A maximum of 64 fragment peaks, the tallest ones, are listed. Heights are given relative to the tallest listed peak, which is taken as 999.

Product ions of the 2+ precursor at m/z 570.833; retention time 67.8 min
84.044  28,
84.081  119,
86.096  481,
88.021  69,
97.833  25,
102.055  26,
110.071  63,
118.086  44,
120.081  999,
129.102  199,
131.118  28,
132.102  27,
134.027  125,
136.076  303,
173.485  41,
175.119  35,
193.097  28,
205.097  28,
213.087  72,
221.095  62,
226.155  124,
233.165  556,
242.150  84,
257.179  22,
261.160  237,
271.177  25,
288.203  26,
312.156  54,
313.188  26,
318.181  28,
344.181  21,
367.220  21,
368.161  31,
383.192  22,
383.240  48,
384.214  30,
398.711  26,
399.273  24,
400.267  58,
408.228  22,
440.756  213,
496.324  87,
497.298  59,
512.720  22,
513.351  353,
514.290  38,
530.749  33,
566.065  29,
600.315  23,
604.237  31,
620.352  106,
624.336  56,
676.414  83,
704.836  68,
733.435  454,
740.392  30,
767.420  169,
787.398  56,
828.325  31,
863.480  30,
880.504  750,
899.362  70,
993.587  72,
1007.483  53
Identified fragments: 132.102 [y1+]; 288.203 [y2+]; 513.351 [y4+]; 257.179 [y4++]; 676.414 [y5+]; 733.435 [y6+]; 367.220 [y6++]; 880.504 [y7+]; 440.756 [y7++]; 993.587 [y8+]; 497.298 [y8++]; 261.160 [b2+]; 408.228 [b3+]; 271.177 [y2-NH3+]; 399.273 [y3-NH3+]; 496.324 [y4-NH3+]; 863.480 [y7-NH3+]; 233.165 [a2+]; 205.097 [int. FG]; 226.155 [int. PK]; 318.181 [int. LFG]; 368.161 [int. FGY]; 84.081 [K-NH3 immonium]; 86.096 [L/I immonium]; 120.081 [F immonium]; 136.076 [Y immonium]
Candidates, best first: {"FLFGYPKRL": 0.99}
Modified residues: none
Theoretical neutral mass: 1139.6492 Da
Intensity explained: 72%
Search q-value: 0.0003
Taxon: Homo sapiens

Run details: In terms of species, the sample is from Homo sapiens. Recorded for this sample: run type: fraction series; strain: SK-N-MC expressing HLA-A*02:01; material: cells; health: Ewing sarcoma; treatment: interferon gamma; dose: 100 IU/mL; time: 24 h; extract: HLA class I peptides (bb7.2 immunoprecipitation); fraction: 9. The peptides were analyzed without enzymatic digestion. MS instrument: Orbitrap Fusion | fragmentation: HCD.